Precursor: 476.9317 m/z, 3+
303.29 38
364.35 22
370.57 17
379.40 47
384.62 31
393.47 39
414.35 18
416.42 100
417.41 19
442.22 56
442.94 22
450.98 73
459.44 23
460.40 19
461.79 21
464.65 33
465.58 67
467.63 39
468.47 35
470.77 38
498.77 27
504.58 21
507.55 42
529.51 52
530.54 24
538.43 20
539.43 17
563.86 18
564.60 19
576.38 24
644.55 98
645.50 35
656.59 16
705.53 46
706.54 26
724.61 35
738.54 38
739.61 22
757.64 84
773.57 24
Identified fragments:
- y2, 303.29
- y3, 416.42
- y4, 529.51
- y5, 644.55
- y6, 773.57
- b3, 414.35
- b5, 656.59
- b6^2, 393.47
- b7^2, 450.98
- b8^2, 507.55
- b9^2 or y9-H2O^2, 563.86
- y3 isotope, 417.41
- y4 isotope, 530.54
- y5 isotope, 645.50
Assignment: KREELEDLLQR (very high, 98%)
Mods: none
Elemental formula: C60H105N19O21
Neutral mass: 1427.773 Da

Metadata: Species sampled: Selaginella moellendorffii. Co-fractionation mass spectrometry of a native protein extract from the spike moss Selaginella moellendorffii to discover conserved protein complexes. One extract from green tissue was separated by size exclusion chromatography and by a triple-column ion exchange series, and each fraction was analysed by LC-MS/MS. Sample conditions: run type: fraction series; material: green tissue; extract: native protein extract, size exclusion chromatography; fraction: SEC fraction 20. Protease: trypsin. For these measurements the instrument was Orbitrap Fusion Lumos. Fragment masses are of low resolution, good to about 0.5 m/z.